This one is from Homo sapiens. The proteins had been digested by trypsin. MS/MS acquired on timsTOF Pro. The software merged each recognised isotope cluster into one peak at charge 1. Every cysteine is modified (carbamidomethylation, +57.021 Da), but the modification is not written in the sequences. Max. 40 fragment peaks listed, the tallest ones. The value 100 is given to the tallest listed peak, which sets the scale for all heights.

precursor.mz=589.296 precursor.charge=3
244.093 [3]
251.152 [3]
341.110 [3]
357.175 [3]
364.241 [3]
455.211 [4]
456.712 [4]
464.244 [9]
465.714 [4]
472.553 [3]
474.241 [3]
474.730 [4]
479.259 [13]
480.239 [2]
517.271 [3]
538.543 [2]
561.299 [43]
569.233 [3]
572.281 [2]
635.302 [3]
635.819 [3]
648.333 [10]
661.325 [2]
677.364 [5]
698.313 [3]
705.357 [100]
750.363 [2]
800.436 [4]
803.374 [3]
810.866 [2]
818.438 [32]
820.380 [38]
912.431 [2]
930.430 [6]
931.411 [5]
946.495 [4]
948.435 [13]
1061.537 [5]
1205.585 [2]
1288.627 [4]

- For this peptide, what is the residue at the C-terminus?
  Arginine, i.e. R.

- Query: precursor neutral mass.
  1764.866 Da; that is (m/z − 1.00728) times 3.

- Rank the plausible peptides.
  #1 IHIDPEIQDGSPTTSR	very high

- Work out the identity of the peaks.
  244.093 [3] internal QD
251.152 [3] b2
341.110 [3] unassigned
357.175 [3] internal IQD
364.241 [3] b3
455.211 [4] internal IDPE
456.712 [4] unassigned
464.244 [9] y4
465.714 [4] y9-H2O(2+)
472.553 [3] unassigned
474.241 [3] unassigned
474.730 [4] y9(2+)
479.259 [13] b4
480.239 [2] unassigned
517.271 [3] unassigned
538.543 [2] unassigned
561.299 [43] y5
569.233 [3] unassigned
572.281 [2] unassigned
635.302 [3] y12-H2O(2+)
635.819 [3] unassigned
648.333 [10] y6
661.325 [2] unassigned
677.364 [5] a6
698.313 [3] unassigned
705.357 [100] b6
750.363 [2] unassigned
800.436 [4] b7-H2O
803.374 [3] unassigned
810.866 [2] unassigned
818.438 [32] b7
820.380 [38] y8
912.431 [2] unassigned
930.430 [6] y9-H2O
931.411 [5] y9-NH3
946.495 [4] b8
948.435 [13] y9
1061.537 [5] b9
1205.585 [2] b11
1288.627 [4] unassigned

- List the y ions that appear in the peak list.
  y4, y5, y6, y8 and y9.